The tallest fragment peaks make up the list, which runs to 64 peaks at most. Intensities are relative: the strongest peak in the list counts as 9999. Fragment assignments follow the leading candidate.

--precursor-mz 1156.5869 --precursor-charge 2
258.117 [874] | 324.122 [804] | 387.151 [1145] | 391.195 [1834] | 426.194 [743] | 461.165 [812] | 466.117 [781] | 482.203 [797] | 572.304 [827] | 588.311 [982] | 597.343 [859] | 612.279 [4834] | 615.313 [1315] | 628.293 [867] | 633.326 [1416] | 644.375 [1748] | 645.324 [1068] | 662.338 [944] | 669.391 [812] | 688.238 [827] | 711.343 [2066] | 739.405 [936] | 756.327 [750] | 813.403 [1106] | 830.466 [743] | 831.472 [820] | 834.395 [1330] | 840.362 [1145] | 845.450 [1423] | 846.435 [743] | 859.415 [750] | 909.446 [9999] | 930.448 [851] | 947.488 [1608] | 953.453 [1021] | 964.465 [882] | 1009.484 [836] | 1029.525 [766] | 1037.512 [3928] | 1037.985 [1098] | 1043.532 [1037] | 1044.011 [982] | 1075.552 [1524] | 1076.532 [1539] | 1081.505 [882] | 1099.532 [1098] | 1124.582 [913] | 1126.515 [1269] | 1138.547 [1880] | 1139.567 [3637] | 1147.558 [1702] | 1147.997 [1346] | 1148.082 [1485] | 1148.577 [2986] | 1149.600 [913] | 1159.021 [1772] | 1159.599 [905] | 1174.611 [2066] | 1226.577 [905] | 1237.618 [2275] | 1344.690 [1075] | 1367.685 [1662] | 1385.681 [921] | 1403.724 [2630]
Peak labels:
- 612.279: y5
- 711.343: y6 +V
- 909.446: y8 +PT
- 1037.512: y9 +Q
- 1138.547: y10 +T
- 1237.618: y11 +V
- 633.326: b6
- 834.395: b8 +SN
- 947.488: b9 +L
- 1075.552: b10 +Q
- 1174.611: b11 +V
- 1403.724: b13 +TQ
- 391.195: y3-NH3
- 845.450: y8-CH4SO
- 615.313: b6-H2O
- 930.448: b9-NH3
- 1385.681: b13-H2O
- 1124.582: precursor-CH4SO 2+
- 1147.558: precursor-H2O 2+
- 1148.082: precursor-NH3 2+
- 1148.577: precursor-NH3 2+ iso1
ID: LDFGSLSNLQVTQPTVGM(ox)NFK (0.90)
Chemical formula: C102H162N26O33S | Mass error: +3.2 ppm | Intensity explained: 52% | Bonds covered: 9 of 20 | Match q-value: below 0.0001 | Protein: Small ribosomal subunit protein eS17 (RPS17, P08708) | Precursor neutral mass: 2311.159 Da

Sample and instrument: The sample under study is from Homo sapiens. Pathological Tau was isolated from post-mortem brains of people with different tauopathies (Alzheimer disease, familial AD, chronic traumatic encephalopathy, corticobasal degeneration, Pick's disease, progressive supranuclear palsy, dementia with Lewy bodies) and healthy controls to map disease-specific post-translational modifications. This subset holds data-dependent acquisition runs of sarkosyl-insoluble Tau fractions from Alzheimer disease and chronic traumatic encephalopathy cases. Experimental condition: material: cerebral cortex; clinical group: chronic traumatic encephalopathy; extract: sarkosyl-insoluble fraction. enzyme=trypsin. Acquisition was done on timsTOF Pro.